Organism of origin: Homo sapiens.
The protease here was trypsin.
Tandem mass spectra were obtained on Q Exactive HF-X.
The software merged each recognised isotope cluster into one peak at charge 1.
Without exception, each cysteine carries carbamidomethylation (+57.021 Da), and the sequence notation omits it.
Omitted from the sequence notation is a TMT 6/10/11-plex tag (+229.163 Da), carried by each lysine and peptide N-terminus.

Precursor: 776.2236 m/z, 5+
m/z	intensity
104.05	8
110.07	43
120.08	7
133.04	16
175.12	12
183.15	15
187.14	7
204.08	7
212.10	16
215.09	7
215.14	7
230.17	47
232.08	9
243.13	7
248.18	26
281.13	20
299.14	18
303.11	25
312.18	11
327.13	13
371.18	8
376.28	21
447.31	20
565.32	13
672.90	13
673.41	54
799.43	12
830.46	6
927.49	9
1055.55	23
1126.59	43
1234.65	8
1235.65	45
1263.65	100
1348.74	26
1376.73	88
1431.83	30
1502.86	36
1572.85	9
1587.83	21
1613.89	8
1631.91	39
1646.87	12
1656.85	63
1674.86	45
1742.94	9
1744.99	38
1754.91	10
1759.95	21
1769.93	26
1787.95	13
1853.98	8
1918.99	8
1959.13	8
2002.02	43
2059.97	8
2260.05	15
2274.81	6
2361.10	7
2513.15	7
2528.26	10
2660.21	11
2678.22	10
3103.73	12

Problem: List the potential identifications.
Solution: SFTPHQQAHIPNSIMTILEASGKQEPEAK
Assignment confidence: confident, 99%
Lower-ranked matches: n/a

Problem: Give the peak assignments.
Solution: y(1) 376.28, y(2) 447.31, y(4) 673.41, y(8)++ 672.90, y(9) 1431.83, y(10) 1502.86, y(11) 1631.91, y(12) 1744.99, y(14) 1959.13, b(3) 565.32, b(5) 799.43, b(6) 927.49, b(7) 1055.55, b(8) 1126.59, b(9) 1263.65, b(10) 1376.73, b(12) 1587.83, b(13) 1674.86, b(14) 1787.95, b(15) 1918.99, y(11)-H2O 1613.89, b(13)-H2O 1656.85, b(14)-H2O 1769.93, b(16)-H2O 2002.02, a(9) 1235.65, a(10) 1348.74, a(13) 1646.87, a(14) 1759.95, int TI-CO 187.14, int PN 212.10, int TI 215.14, int LE 243.13, int PNS-H2O 281.13, int PNS 299.14, imm. M 104.05, imm. H 110.07, imm. F 120.08, intact tag 230.17

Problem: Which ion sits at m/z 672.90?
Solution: The peak at m/z 672.90 is assigned to y(8)++, which represents the last 8 residues (GKQEPEAK), charge 2+.